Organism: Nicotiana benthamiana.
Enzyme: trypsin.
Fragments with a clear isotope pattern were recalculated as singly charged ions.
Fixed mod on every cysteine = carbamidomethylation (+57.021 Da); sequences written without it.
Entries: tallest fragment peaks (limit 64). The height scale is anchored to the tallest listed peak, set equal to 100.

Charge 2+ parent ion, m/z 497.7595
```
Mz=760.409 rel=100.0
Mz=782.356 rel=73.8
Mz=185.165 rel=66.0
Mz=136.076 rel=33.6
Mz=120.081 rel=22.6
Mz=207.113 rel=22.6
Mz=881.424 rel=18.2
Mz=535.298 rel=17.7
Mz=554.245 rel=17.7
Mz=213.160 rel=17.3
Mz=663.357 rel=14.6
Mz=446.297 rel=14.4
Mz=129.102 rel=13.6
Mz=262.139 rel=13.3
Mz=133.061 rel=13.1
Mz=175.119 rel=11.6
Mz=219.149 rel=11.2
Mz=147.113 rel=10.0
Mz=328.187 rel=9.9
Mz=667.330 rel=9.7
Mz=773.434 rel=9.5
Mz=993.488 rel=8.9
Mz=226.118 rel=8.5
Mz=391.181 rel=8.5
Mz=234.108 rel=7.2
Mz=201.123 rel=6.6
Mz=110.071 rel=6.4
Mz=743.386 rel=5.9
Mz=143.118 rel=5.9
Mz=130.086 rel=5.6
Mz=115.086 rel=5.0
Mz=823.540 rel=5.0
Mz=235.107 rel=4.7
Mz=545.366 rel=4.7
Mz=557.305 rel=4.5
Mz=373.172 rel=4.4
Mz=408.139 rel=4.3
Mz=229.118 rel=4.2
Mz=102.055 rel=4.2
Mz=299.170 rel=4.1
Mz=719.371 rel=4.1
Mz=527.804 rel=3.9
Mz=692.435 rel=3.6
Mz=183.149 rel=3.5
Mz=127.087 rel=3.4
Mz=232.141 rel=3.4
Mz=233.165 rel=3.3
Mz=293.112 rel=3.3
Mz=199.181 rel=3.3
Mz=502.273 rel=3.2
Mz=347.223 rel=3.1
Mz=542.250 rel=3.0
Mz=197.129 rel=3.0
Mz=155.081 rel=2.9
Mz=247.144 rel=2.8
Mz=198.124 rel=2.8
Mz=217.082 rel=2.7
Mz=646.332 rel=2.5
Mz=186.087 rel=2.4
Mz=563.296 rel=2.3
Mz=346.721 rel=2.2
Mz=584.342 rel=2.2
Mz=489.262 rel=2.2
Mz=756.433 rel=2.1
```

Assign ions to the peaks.
147.113	y1
262.139	y2
391.181	y3
554.245	y4
667.330	y5
782.356	y6
881.424	y7
213.160	b2
328.187	b3
129.102	y1-H2O
130.086	y1-NH3
373.172	y3-H2O
185.165	a2
201.123	internal DI-CO
229.118	internal DI
293.112	internal YE
408.139	internal YED
102.055	immonium E
136.076	immonium Y

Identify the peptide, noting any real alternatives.
LVDIYEDK - confident, 99%